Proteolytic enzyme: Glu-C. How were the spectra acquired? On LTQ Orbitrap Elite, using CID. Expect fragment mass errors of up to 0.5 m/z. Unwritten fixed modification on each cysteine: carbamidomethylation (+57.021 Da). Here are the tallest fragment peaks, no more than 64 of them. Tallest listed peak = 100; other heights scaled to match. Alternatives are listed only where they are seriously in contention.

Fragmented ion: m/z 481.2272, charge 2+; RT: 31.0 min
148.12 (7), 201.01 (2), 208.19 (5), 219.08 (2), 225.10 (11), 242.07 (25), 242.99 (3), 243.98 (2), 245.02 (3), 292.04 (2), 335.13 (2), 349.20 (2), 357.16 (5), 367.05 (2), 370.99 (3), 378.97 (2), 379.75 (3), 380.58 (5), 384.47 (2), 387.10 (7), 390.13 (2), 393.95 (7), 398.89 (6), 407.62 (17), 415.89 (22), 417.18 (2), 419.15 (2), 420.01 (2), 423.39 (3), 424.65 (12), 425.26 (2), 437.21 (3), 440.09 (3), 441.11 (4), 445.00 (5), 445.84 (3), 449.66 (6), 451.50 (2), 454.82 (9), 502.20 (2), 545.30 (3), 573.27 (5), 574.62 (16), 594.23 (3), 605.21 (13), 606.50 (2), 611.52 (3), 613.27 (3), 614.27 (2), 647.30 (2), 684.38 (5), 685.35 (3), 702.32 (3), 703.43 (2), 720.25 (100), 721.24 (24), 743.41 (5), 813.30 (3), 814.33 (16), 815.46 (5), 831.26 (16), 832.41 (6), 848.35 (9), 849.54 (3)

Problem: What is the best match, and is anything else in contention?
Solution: IQDEKEAE, 99%

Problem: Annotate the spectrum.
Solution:
ion	m/z
y6	720.25
b2	242.07
y6 iso1	721.24
y7-H2O^2+	415.89
b7^2+	407.62
y7-NH3	831.26
b7	814.33
y5	605.21
y7^2+	424.65
b2-NH3	225.10
y7	848.35
y1	148.12
y7-NH3 iso1	832.41
b6	743.41
b3	357.16
b7 iso1	815.46
y7 iso1	849.54
y6-H2O	702.32
y2	219.08
y2-H2O	201.01

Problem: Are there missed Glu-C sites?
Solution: Missed after E4 and E6; count 2.

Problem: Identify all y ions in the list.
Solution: y1, y2, y5, y6 and y7.